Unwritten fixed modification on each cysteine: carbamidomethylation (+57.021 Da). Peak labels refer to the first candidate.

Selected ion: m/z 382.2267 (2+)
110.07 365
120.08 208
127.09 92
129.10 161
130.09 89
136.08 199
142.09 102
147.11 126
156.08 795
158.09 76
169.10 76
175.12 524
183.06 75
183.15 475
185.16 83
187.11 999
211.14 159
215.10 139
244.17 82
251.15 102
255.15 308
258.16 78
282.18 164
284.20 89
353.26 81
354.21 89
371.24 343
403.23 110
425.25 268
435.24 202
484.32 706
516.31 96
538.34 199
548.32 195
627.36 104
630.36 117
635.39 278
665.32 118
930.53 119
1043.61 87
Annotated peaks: imm H = 110.07, y1+ = 156.08, y2+ = 255.15, int(APL) = 282.18, int(LAV) = 284.20, y3+ = 354.21, y4+ = 425.25, y5+ = 538.34, y6+ = 635.39
Leading candidate: GAPLAVVH
Reliability: very strong
Mods: none
Elemental formula: C35H58N10O9
Calculated mass: 762.4388 Da
Precursor mass error: +0.0 ppm
Matched intensity: 29%
Observed mass: 762.439 Da

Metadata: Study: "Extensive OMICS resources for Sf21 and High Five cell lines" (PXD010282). The study's record names Spodoptera frugiperda and Trichoplusia ni. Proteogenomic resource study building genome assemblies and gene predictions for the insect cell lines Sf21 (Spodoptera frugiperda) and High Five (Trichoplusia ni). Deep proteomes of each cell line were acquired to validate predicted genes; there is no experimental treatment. Sample conditions: strain: Sf21; material: cells; extract: tryptic peptides, high pH reversed-phase prefractionated; method: MaxQuant Andromeda peak list, HCD FTMS. The sample was digested using trypsin. The software merged each recognised isotope cluster into one peak at charge 1.